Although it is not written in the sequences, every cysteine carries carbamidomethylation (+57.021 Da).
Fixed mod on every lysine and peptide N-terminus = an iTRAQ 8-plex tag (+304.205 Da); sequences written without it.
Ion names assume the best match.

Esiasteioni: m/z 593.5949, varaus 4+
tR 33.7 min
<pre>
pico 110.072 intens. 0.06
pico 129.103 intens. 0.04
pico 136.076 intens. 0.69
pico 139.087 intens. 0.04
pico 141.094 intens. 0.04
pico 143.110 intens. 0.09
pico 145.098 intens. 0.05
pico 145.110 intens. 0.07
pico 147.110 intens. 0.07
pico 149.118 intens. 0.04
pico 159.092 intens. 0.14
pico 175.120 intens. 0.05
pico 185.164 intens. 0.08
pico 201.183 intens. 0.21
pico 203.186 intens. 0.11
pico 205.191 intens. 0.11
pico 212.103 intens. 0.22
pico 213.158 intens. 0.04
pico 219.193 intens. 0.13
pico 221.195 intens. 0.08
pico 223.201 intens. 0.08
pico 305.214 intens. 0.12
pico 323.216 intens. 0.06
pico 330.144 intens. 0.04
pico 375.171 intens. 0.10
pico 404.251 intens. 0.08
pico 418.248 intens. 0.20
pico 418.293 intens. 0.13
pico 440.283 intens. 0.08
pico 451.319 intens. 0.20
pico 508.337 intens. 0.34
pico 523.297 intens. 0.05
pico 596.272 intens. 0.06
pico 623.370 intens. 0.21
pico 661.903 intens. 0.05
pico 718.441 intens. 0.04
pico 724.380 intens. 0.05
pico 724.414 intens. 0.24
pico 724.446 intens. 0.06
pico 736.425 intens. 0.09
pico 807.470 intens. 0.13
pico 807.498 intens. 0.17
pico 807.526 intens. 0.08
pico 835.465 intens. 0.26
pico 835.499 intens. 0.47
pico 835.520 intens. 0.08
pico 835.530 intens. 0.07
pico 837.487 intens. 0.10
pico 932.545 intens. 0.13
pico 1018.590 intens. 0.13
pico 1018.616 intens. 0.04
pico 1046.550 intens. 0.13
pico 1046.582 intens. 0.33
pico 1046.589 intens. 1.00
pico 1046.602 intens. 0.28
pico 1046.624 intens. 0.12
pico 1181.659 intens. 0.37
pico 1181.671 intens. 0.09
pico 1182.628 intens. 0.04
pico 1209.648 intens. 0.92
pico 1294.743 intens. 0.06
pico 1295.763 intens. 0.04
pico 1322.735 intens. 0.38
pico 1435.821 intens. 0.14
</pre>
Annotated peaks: 451.319 = y1, 508.337 = y2, 623.370 = y3, 724.414 = y4, 837.487 = y5, 736.425 = b4, 835.499 = b5, 418.248 = b5++, 932.545 = b6, 1046.589 = b7, 1209.648 = b8, 1322.735 = b9, 1435.821 = b10, 807.498 = a5, 1018.590 = a7, 1181.659 = a8, 1294.743 = a9, 185.164 = internal IV-CO, 212.103 = internal PN, 213.158 = internal IV, 136.076 = immonium Y, 305.214 = cleaved tag
Best match: RTSSVPNYLIVLTDGK
Confidence: probable, 90%
Competing matches: n/a
Molecular formula: C92[13C]14H179N27[15N]2O31
Theoretical neutral mass: 2370.3732 Da
Mass error: -9.6 ppm
Matched intensity: 62%
Backbone bonds with an ion: 12 of 15
Protein: VWFA domain-containing protein (COL6A6, A0ABI7ZNB0)
Protein's organism: Felis catus
Order not fixed by the main ion series: R1-S4

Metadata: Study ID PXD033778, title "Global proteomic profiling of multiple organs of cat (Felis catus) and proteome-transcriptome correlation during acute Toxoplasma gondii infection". The sample was taken from Felis catus. The sample: time: 7 days post-infection. For digestion, trypsin was used. Spectra from TripleTOF 5600.